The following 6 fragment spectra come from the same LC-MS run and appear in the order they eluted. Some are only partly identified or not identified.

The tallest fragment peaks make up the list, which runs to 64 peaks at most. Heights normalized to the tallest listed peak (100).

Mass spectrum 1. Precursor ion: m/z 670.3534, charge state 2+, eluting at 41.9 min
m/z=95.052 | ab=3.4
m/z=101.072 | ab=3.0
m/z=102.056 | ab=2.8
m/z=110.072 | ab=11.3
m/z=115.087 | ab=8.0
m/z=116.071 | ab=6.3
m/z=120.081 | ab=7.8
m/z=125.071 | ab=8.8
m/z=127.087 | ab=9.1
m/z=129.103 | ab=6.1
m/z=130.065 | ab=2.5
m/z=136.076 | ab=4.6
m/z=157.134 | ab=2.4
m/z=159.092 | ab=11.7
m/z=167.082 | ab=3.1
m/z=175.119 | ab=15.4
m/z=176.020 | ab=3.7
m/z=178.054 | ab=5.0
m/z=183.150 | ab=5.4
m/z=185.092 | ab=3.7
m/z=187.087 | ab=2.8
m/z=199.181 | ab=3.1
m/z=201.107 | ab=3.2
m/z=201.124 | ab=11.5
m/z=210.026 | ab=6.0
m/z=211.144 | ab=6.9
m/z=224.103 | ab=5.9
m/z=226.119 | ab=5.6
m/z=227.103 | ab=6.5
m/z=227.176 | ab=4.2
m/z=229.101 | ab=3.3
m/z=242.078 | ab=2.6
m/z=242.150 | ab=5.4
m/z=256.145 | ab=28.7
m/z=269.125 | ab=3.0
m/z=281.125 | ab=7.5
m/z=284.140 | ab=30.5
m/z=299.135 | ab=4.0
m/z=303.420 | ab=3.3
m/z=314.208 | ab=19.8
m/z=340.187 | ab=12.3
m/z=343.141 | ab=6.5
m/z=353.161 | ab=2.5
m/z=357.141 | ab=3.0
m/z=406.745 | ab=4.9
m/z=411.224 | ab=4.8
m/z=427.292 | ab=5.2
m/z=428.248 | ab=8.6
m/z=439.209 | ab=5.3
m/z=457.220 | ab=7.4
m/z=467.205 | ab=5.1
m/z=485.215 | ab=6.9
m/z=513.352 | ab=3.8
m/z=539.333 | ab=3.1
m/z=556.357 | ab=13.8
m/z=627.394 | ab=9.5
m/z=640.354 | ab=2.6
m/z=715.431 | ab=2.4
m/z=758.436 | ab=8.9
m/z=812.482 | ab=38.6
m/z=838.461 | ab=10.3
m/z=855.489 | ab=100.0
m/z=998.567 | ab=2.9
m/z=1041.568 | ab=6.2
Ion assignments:
| m/z | ion |
|---|---|
| 175.119 | y1 +R |
| 556.357 | y4 +PK[Carbamyl]L |
| 627.394 | y5 +A |
| 758.436 | y6 +M |
| 855.489 | y7 +P |
| 428.248 | y7++ |
| 1041.568 | y8 +W |
| 299.135 | b4 |
| 485.215 | b5 +W |
| 539.333 | y4-NH3 |
| 838.461 | y7-NH3 |
| 281.125 | b4-H2O |
| 467.205 | b5-H2O |
| 457.220 | a5 |
| 159.092 | W immonium |
Putative IDs:
1) GGSPWPMAPK[Carbamyl]LR (confidence 0.85)
Modified residues: carbamylation on K10
Monoisotopic mass: 1338.6867 Da
Precursor mass error: +4.2 ppm
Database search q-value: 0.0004
Source protein: Hemerythrin-like domain-containing protein (NITINOP_0167, A0A0S4KLA6)
Neutral mass: 1338.692 Da

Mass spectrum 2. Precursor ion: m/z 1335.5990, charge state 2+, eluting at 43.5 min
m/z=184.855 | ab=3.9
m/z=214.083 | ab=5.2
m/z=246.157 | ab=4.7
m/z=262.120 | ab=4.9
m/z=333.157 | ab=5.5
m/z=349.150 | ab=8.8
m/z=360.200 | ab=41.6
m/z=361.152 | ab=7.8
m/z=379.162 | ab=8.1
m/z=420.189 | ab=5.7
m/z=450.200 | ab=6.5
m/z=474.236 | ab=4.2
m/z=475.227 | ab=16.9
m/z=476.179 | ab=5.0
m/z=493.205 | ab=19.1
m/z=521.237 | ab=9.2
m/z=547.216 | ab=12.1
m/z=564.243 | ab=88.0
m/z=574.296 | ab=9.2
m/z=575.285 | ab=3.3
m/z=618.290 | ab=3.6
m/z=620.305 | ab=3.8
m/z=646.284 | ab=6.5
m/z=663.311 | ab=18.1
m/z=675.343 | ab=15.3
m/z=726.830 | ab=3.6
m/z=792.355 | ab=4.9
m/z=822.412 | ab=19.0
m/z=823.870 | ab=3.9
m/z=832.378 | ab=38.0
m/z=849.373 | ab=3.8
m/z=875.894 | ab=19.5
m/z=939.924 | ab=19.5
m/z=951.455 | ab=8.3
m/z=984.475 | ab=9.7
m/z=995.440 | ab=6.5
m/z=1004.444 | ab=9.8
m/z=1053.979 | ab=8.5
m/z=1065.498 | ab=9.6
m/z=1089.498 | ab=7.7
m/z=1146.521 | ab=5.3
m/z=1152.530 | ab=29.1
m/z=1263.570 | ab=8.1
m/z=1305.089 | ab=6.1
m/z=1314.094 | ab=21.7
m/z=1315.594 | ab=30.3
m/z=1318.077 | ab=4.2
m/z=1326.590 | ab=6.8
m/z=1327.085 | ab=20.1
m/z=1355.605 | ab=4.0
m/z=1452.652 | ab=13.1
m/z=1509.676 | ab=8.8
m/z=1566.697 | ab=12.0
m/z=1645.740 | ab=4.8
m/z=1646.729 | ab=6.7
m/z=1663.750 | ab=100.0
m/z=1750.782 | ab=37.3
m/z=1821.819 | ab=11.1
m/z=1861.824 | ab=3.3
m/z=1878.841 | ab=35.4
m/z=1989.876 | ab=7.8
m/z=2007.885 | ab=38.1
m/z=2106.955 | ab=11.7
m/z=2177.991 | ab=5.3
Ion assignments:
| m/z | ion |
|---|---|
| 246.157 | y2 +AR |
| 360.200 | y3 +N |
| 475.227 | y4 +D |
| 574.296 | y5 +V |
| 675.343 | y6 +T |
| 822.412 | y7 +F |
| 951.455 | y8 +E |
| 1065.498 | y9 +N |
| 1152.530 | y10 +S |
| 1315.594 | y11 +Y |
| 1452.652 | y12 +H |
| 726.830 | y12++ |
| 1509.676 | y13 +G |
| 1566.697 | y14 +G |
| 1663.750 | y15 +P |
| 832.378 | y15++ |
| 1750.782 | y16 +S |
| 875.894 | y16++ |
| 1821.819 | y17 +A |
| 1878.841 | y18 +G |
| 939.924 | y18++ |
| 2007.885 | y19 +E |
| 1004.444 | y19++ |
| 2106.955 | y20 +V |
| 1053.979 | y20++ |
| 2177.991 | y21 +A |
| 1089.498 | y21++ |
| 1146.521 | y22++ +N |
| 1263.570 | y24++ +SF |
| 379.162 | b3 +[Carbamyl]-TSF |
| 493.205 | b4 +N |
| 564.243 | b5 +A |
| 663.311 | b6 +V |
| 792.355 | b7 +E |
| 849.373 | b8 +G |
| 1355.605 | b14 |
| 1645.740 | y15-H2O |
| 1646.729 | y15-NH3 |
| 823.870 | y15-NH3++ |
| 1861.824 | y18-NH3 |
| 1989.876 | y19-H2O |
| 995.440 | y19-H2O++ |
| 214.083 | b2-H2O |
| 361.152 | b3-H2O |
| 476.179 | b4-NH3 |
| 547.216 | b5-NH3 |
| 646.284 | b6-NH3 |
| 1326.590 | precursor-H2O++ |
| 1327.085 | precursor-NH3++ |
| 262.120 | internal-FN |
| 333.157 | internal-FNA |
| 349.150 | internal-SFN |
| 420.189 | internal-SFNA |
Putative IDs:
1) [Carbamyl]-TSFNAVEGASPGGHYSNEFTVDNAR (confidence 0.85)
Modified residues: carbamylation on the N-terminus
Monoisotopic mass: 2669.1742 Da
Precursor mass error: +3.4 ppm
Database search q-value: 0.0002
Source protein: Short chain amide porin (NITINOP_2921, A0A0S4KUZ2)
Neutral mass: 2669.183 Da

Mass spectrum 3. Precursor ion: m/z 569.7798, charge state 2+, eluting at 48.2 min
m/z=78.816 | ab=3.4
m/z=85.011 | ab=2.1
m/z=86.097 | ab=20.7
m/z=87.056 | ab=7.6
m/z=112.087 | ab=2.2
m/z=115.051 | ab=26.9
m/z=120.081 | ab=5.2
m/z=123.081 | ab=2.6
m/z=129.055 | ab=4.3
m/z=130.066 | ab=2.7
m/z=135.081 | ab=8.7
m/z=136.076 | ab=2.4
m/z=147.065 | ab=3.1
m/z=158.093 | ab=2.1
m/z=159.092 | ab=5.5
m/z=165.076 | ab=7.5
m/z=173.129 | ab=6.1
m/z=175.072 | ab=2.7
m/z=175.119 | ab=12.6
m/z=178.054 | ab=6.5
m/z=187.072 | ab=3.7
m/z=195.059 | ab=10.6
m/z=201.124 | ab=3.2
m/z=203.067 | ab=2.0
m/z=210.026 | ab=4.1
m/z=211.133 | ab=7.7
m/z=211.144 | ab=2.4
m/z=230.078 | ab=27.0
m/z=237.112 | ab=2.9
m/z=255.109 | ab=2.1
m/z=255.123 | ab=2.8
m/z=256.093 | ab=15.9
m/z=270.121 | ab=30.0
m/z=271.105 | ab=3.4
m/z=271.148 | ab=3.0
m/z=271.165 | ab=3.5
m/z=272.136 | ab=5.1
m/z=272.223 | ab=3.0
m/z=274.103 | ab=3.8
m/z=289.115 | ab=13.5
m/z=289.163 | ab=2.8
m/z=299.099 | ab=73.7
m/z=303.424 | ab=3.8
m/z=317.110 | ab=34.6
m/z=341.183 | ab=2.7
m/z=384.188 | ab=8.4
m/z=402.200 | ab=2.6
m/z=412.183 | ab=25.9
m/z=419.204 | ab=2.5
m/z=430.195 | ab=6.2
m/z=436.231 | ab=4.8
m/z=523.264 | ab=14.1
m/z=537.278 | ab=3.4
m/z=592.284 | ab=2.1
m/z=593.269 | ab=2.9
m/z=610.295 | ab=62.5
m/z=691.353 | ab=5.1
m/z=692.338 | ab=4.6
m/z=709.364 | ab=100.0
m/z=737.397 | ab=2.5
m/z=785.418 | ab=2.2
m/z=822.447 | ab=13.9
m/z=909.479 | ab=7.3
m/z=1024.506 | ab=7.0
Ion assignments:
| m/z | ion |
|---|---|
| 175.119 | y1 +R |
| 289.163 | y2 +N |
| 436.231 | y3 +F |
| 523.264 | y4 +S |
| 610.295 | y5 +S |
| 709.364 | y6 +V |
| 822.447 | y7 +I |
| 909.479 | y8 +S |
| 1024.506 | y9 +D |
| 115.051 | b1 +[Carbamyl]-A |
| 230.078 | b2 +D |
| 317.110 | b3 +S |
| 430.195 | b4 +I |
| 158.093 | y1-NH3 |
| 272.136 | y2-NH3 |
| 419.204 | y3-NH3 |
| 592.284 | y5-H2O |
| 593.269 | y5-NH3 |
| 691.353 | y6-H2O |
| 692.338 | y6-NH3 |
| 299.099 | b3-H2O |
| 412.183 | b4-H2O |
| 87.056 | a1 |
| 289.115 | a3 |
| 402.200 | a4 |
| 173.129 | internal-SI-CO |
| 175.072 | internal-SS |
| 201.124 | internal-SI |
| 203.067 | internal-DS |
| 86.097 | L/I immonium |
| 112.087 | R-NH3 immonium |
| 120.081 | F immonium |
Putative IDs:
1) [Carbamyl]-ADSIVSSFNR (confidence 0.90)
Modified residues: carbamylation on the N-terminus
Monoisotopic mass: 1137.5415 Da
Precursor mass error: +3.2 ppm
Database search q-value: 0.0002
Source protein: Aconitate hydratase A (acnA, A0A0S4KU51)
Neutral mass: 1137.545 Da

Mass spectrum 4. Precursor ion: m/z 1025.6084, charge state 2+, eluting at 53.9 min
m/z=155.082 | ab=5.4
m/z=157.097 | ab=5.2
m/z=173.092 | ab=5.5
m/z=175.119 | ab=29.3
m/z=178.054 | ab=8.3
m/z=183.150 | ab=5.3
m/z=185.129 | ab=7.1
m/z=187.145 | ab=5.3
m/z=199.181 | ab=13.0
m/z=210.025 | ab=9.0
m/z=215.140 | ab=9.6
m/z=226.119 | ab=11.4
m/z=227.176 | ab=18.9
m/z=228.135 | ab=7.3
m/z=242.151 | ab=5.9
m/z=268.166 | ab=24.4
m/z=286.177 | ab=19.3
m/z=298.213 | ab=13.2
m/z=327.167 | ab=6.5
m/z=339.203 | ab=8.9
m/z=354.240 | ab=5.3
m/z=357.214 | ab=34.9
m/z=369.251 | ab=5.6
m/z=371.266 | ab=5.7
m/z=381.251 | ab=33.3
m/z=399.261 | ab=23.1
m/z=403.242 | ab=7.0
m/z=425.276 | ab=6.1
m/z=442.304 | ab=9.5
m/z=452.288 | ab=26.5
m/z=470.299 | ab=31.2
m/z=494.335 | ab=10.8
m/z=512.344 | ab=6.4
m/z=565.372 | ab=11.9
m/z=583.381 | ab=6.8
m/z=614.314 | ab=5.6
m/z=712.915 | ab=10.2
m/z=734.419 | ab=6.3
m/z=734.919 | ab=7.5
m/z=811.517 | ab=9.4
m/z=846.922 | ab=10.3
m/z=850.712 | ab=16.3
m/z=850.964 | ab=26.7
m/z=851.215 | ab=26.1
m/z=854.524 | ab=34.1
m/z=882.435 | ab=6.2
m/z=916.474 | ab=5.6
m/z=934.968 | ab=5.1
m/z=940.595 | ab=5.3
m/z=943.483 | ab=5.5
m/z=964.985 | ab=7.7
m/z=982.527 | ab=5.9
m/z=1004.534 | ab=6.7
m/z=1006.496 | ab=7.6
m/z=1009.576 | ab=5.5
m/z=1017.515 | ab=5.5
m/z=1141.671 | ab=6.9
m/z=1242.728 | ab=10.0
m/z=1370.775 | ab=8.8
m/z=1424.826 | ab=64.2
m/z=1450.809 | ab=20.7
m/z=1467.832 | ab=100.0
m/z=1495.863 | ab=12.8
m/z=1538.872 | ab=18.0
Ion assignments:
| m/z | ion |
|---|---|
| 175.119 | y1 +R |
| 403.242 | y3 +GK[Carbamyl] |
| 854.524 | y7 |
| 1141.671 | y10 +SSL |
| 1242.728 | y11 +T |
| 1370.775 | y13 +GA |
| 1467.832 | y14 +P |
| 734.419 | y14++ |
| 1538.872 | y15 +A |
| 227.176 | b2 +II |
| 298.213 | b3 +A |
| 399.261 | b4 +T |
| 512.344 | b5 +L |
| 583.381 | b6 +A |
| 1450.809 | y14-NH3 |
| 381.251 | b4-H2O |
| 494.335 | b5-H2O |
| 565.372 | b6-H2O |
| 199.181 | a2 |
| 371.266 | a4 |
| 155.082 | internal-PG |
| 173.092 | internal-AT |
| 185.129 | internal-IA |
| 187.145 | internal-TL-CO |
| 215.140 | internal-TL |
| 226.119 | internal-APG |
| 242.151 | internal-LQ |
| 268.166 | internal-IAT-H2O |
| 286.177 | internal-IAT |
| 327.167 | internal-PGAT |
| 339.203 | internal-LAPG |
| 357.214 | internal-ATLA |
| 452.288 | internal-PLLQ |
| 734.919 | y14++ iso1 |
Putative IDs:
1) IIATLAPGATSSLPLLQGK[Carbamyl]R (confidence 0.90)
Modified residues: carbamylation on K19
Monoisotopic mass: 2049.1946 Da
Precursor mass error: +3.7 ppm
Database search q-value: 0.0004
Source protein: DUF255 domain-containing protein (NITINOP_2315, A0A0S4KSG6)
Neutral mass: 2049.202 Da

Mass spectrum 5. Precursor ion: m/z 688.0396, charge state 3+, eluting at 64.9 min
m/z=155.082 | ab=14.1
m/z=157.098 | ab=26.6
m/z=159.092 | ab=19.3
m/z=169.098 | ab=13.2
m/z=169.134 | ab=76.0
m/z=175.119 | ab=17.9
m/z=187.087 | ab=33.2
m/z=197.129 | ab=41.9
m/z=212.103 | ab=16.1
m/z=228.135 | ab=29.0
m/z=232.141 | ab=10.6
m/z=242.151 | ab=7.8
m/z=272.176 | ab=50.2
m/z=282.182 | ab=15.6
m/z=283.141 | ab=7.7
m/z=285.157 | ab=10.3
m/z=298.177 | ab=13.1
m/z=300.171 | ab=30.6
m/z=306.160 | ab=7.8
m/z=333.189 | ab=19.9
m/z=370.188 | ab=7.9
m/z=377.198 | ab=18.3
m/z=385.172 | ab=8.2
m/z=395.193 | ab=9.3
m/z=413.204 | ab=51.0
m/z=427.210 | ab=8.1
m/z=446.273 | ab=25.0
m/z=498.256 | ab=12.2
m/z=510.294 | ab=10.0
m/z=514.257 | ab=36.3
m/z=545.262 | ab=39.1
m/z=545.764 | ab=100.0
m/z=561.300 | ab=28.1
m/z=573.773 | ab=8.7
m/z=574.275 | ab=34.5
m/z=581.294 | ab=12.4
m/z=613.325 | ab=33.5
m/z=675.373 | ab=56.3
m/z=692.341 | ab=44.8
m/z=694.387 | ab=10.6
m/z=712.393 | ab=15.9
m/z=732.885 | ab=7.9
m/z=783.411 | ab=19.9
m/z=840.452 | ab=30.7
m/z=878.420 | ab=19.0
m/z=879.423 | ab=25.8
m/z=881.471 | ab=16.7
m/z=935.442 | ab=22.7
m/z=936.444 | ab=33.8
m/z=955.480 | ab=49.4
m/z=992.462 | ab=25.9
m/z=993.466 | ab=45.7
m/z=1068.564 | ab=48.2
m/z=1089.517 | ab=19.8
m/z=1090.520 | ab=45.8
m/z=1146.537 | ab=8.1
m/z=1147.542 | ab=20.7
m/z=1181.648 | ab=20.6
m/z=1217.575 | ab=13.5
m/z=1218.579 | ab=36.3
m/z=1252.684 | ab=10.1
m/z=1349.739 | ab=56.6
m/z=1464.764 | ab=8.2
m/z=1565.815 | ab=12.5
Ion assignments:
| m/z | ion |
|---|---|
| 175.119 | y1 +R |
| 306.160 | y2 +M |
| 377.198 | y3 +A |
| 514.257 | y4 +H |
| 613.325 | y5 +V |
| 712.393 | y6 +V |
| 840.452 | y7 +Q |
| 955.480 | y8 +D |
| 1068.564 | y9 +L |
| 1181.648 | y10 +L |
| 1252.684 | y11 +A |
| 1349.739 | y12 +P |
| 675.373 | y12++ |
| 1464.764 | y13 +D |
| 732.885 | y13++ |
| 1565.815 | y14 +T |
| 783.411 | y14++ |
| 881.471 | y16++ +PV |
| 300.171 | b2 +LW |
| 272.176 | a2 |
| 282.182 | internal-PAL |
| 298.177 | internal-PVT |
| 385.172 | internal-TDPA |
| 413.204 | internal-PVTD |
| 510.294 | internal-PALLD |
| 581.294 | internal-PVTDPA |
| 159.092 | W immonium |
Putative IDs:
1) LWPVTDPALLDQVVHAMR at M+1 (confidence 0.99)
Modified residues: none
Monoisotopic mass: 2060.0877 Da
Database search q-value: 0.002
Source protein: DUF1015 domain-containing protein (NITINOP_3382, A0A0S4KVC5)
Neutral mass: 2061.097 Da (M+1 peak)

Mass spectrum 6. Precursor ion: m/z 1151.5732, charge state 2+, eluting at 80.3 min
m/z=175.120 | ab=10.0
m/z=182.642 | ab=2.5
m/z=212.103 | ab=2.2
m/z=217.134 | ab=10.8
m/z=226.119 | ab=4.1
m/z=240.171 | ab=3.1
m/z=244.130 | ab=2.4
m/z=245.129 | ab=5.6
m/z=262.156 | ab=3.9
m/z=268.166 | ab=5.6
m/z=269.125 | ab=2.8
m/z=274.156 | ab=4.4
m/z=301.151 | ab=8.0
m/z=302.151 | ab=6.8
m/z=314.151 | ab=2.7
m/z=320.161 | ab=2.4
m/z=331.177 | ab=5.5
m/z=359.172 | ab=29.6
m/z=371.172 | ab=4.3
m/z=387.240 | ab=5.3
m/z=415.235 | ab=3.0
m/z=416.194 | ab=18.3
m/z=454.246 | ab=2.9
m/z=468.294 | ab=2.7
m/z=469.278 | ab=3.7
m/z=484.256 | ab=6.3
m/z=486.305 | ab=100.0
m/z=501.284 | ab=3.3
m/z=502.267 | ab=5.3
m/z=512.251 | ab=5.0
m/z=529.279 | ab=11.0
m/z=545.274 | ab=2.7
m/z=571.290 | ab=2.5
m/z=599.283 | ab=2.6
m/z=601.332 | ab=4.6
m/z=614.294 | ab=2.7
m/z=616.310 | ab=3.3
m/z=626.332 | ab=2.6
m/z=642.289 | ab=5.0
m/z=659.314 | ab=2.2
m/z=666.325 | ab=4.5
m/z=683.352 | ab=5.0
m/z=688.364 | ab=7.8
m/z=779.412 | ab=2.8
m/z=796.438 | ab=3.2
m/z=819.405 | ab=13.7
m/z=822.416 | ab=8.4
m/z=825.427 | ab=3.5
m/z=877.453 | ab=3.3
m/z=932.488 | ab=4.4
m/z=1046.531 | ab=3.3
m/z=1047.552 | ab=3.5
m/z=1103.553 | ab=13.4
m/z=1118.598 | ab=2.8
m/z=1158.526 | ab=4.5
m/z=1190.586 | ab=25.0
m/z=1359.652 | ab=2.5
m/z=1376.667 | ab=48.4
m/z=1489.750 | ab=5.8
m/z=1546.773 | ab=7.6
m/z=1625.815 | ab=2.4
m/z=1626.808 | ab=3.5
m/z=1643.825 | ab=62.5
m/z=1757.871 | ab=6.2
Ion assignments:
| m/z | ion |
|---|---|
| 175.120 | y1 +R |
| 486.305 | y4 +PTL |
| 601.332 | y5 +D |
| 688.364 | y6 +S |
| 819.405 | y7 +M |
| 932.488 | y8 +I |
| 1046.531 | y9 +N |
| 1103.553 | y10 +G |
| 1190.586 | y11 +S |
| 1376.667 | y12 +W |
| 1489.750 | y13 +I |
| 1546.773 | y14 +G |
| 1643.825 | y15 +P |
| 822.416 | y15++ |
| 1757.871 | y16 +N |
| 244.130 | b2 +[Carbamyl]-SL |
| 301.151 | b3 +G |
| 545.274 | b5 +PF |
| 659.314 | b6 +N |
| 468.294 | y4-H2O |
| 469.278 | y4-NH3 |
| 1359.652 | y12-NH3 |
| 1625.815 | y15-H2O |
| 1626.808 | y15-NH3 |
| 226.119 | b2-H2O |
| 642.289 | b6-NH3 |
| 212.103 | internal-NP |
| 217.134 | internal-PF-CO |
| 245.129 | internal-PF |
| 268.166 | internal-LGP |
| 269.125 | internal-NPG |
| 302.151 | internal-GPF |
| 359.172 | internal-PFN |
| 415.235 | internal-LGPF |
| 416.194 | internal-GPFN |
| 454.246 | internal-PGIW |
| 626.332 | internal-PFNPGI |
Putative IDs:
1) [Carbamyl]-SLGPFNPGIWSGNIMSDPTLR (confidence 0.80)
Neutral mass: 2301.132 Da

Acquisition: Species of origin: Candidatus Nitrospira inopinata. Protease: trypsin. The instrument in this experiment was Q Exactive HF; ions were fragmented by HCD.